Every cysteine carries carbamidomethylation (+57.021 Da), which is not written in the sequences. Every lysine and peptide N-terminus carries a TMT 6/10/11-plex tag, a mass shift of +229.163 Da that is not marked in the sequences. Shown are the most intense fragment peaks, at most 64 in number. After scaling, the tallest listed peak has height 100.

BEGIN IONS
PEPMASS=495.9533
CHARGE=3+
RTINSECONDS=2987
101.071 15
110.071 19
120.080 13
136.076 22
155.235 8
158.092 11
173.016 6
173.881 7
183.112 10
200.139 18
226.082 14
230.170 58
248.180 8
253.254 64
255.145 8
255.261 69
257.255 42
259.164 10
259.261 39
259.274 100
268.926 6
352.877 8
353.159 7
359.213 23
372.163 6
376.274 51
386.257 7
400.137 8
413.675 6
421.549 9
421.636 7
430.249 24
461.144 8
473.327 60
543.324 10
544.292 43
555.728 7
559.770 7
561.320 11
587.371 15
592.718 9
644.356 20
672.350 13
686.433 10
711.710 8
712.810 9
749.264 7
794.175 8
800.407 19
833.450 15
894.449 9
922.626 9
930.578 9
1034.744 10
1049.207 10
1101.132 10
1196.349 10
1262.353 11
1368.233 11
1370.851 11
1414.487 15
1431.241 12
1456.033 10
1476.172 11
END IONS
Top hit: EANQQVNPK - 99%
Mods: only the fixed ones; Elemental formula: C58[13C]8H110N16[15N]2O20; Calculated monoisotopic mass: 1484.8353 Da; Mass error: +1.9 ppm; Bond coverage: 8 of 8; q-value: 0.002; Neutral mass: 1484.838 Da; Residues the ladder does not order: none
Matched peaks: 376.274 (y1), 473.327 (y2), 587.371 (y3), 686.433 (y4), 359.213 (b1), 430.249 (b2), 544.292 (b3), 672.350 (b4), 800.407 (b5), 644.356 (a4), 101.071 (imm. Q), 230.170 (intact tag)

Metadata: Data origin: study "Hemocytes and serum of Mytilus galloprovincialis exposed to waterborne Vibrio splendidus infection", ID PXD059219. Source species: Mytilus galloprovincialis. Sample conditions: run type: fraction series; material: hemocytes; tmt mix: 5 control and 5 Vibrio splendidus infected pools; fraction: high pH fraction 3. enzyme=trypsin. Mass spectrometer used: LTQ Orbitrap Elite.